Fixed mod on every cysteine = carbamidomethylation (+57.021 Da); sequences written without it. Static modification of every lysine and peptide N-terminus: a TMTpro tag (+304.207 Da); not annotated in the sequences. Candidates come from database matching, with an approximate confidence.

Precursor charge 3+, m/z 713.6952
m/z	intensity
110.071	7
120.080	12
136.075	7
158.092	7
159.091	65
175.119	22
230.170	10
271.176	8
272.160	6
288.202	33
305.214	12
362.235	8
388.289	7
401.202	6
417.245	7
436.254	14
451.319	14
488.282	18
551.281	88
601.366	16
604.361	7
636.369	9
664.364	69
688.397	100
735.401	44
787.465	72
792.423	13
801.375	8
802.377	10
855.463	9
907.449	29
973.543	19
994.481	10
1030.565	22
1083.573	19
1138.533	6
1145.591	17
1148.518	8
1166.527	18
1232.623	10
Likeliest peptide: MDLAGDSDGWVSLAELR
Confidence: high, 99%
Formula: C86[13C]7H148N22[15N]2O31S; Matched intensity: 86%; Cleavages seen: 16 of 16; Species: Mus musculus; Precursor neutral mass: 2138.064 Da
Peak identities:
y1-NH3 158.092
W immonium 159.091
y1 175.119
y2-NH3 271.176
internal SLA 272.160
y2 288.202
tag ion 305.214
internal SLAE 401.202
y3 417.245
b1 436.254
y4 488.282
b2 551.281
y5 601.366
a3 636.369
b3 664.364
y6 688.397
b4 735.401
y7 787.465
b5 792.423
b6 907.449
y8 973.543
b7 994.481
y9 1030.565
a9 1138.533
y10 1145.591
b9-H2O 1148.518
b9 1166.527
y11 1232.623

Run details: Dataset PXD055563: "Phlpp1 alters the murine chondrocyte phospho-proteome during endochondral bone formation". This one is from Mus musculus. Experimental condition: material: chondrocytes; extract: total protein (unenriched); fraction: 11. The proteins had been digested by trypsin. Instrument for these spectra: Orbitrap Fusion Lumos.